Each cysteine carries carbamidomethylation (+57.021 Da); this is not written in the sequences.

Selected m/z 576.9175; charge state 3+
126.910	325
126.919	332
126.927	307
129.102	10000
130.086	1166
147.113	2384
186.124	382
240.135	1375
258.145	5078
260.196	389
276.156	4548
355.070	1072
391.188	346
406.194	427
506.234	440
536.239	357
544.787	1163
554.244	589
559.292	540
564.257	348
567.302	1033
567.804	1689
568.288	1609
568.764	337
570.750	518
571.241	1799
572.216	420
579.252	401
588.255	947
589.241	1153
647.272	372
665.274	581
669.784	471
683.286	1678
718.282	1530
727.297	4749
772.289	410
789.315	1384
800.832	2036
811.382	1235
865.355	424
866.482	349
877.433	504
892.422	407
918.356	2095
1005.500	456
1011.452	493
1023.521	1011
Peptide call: KGCQDEAEKEYDEK [confident, 99%]
Calculated monoisotopic mass: 1727.7308 Da; Intensity explained: 77%; Bond coverage: 11 of 13; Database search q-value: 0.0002
Matched peaks:
  147.113 y1+
  276.156 y2+
  391.188 y3+
  554.244 y4+
  683.286 y5+
  811.382 y6+
  406.194 y6++
  1011.452 y8+
  506.234 y8++
  570.750 y9++
  800.832 y13++
  186.124 b2+
  589.241 b5+
  718.282 b6+
  789.315 b7+
  918.356 b8+
  588.255 b10++
  669.784 b11++
  727.297 b12++
  129.102 y1-H2O+
  130.086 y1-NH3+
  258.145 y2-H2O+
  536.239 y4-H2O+
  665.274 y5-H2O+
  572.216 b5-NH3+
  772.289 b7-NH3+
  579.252 b10-H2O++
  571.241 parent-NH3+++

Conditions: Proteolysis was carried out with trypsin. Peptides were fragmented with HCD.